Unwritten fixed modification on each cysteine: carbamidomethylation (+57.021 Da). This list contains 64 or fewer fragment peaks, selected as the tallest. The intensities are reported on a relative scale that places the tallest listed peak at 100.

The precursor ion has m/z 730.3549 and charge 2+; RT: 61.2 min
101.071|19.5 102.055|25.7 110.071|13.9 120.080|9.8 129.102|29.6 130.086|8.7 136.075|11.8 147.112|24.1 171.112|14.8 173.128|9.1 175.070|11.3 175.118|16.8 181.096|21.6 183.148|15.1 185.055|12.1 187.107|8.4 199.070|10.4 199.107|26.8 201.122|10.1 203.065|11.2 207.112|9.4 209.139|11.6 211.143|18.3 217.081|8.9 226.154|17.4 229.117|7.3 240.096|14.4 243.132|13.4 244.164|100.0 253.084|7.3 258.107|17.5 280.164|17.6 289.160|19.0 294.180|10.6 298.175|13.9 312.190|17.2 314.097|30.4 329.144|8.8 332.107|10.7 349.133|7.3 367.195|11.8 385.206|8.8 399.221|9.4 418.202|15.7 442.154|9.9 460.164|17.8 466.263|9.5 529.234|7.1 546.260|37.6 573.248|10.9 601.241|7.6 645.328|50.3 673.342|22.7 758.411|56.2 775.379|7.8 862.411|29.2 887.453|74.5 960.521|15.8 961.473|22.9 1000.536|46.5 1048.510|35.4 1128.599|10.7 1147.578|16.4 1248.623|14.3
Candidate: DSEQLEIVQENR (prob. 0.99)
Modified residues: none
Molecular formula: C59H98N18O25
Calculated mass: 1458.6951 Da
Precursor mass error: +0.1 ppm
Matched intensity: 40%
Source protein: Ubiquitin protein ligase E3 component n-recognin 4 (UBR4, A0A671TLH6)
Residues: 1444-1455
Residues the ladder does not order: D1-S2
Marked peaks: 887.453: y7 | 758.411: y6 | 645.328: y5 | 1000.536: y8 | 546.260: y4 | 314.097: b3-18 | 102.055: E immonium | 101.071: Q immonium | 289.160: y2 | 460.164: b4 | 175.118: y1 | 418.202: y3 | 185.055: b2-18 | 175.070: a2 | 203.065: b2 | 573.248: b5 | 1128.599: y9 | 332.107: b3 | 442.154: b4-18 | 529.234: y4-17
Likely co-fragmented peptide: IPTVSVSSEESVPK, 2+, precursor 729.89. Ions: 147.112: y1 | 211.143: b2 | 244.164: y2 | 312.190: b3 | 775.379: y7 | 862.411: y8 | 961.473: y9 | 1048.510: y10 | 1147.578: y11 | 1248.623: y12

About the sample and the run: The sample originates from Sparus aurata. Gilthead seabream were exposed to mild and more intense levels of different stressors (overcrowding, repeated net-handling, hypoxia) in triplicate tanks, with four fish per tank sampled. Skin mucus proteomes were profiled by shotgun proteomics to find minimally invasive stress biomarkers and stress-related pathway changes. Sample conditions: material: skin mucus; treatment: hypoxia. Digested with trypsin. Acquired on Q Exactive.